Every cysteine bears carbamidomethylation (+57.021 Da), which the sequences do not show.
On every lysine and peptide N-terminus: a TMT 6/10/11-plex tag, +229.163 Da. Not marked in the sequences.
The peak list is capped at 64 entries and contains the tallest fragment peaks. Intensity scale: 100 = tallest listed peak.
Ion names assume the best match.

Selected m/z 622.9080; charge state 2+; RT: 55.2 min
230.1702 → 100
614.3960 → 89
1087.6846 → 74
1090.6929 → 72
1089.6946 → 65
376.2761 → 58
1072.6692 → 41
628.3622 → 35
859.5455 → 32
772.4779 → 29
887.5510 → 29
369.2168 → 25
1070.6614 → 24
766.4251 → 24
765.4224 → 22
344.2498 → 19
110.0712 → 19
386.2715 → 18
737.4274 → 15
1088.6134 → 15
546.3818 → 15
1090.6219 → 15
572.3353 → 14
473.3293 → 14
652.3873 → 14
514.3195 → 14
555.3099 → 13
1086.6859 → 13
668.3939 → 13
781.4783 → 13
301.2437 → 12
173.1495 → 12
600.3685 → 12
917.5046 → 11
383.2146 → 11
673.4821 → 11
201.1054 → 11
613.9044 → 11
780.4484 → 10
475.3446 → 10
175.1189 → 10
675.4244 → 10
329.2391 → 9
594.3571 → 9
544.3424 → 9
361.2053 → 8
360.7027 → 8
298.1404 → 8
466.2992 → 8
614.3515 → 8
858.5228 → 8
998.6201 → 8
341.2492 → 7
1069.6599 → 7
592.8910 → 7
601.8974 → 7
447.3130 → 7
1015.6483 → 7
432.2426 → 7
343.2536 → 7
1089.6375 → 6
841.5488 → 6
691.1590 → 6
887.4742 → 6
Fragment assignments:
- 230.1702: cleaved tag
- 376.2761: y(1)+
- 386.2715: b(1)+
- 447.3130: y(2)+
- 544.3424: a(3)+
- 555.3099: b(3)-NH3+
- 572.3353: b(3)+
- 613.9044: precursor-H2O++
- 614.3960: precursor-NH3++
- 668.3939: b(4)-NH3+
- 673.4821: y(4)+
- 781.4783: b(5)-NH3+
- 859.5455: y(6)+
ID: RGEIIAK (confidence 75%)
Neutral mass: 1243.801 Da

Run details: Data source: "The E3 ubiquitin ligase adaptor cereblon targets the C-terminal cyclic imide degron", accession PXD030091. Organisms in this study: Homo sapiens and Bos taurus. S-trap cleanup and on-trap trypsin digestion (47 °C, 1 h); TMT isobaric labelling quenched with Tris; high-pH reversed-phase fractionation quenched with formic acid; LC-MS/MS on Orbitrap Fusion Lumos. Conditions of this sample: strain: HEK293T; material: cells. Digestion of the proteins employed trypsin. How were the spectra acquired? On Orbitrap Fusion Lumos, using HCD.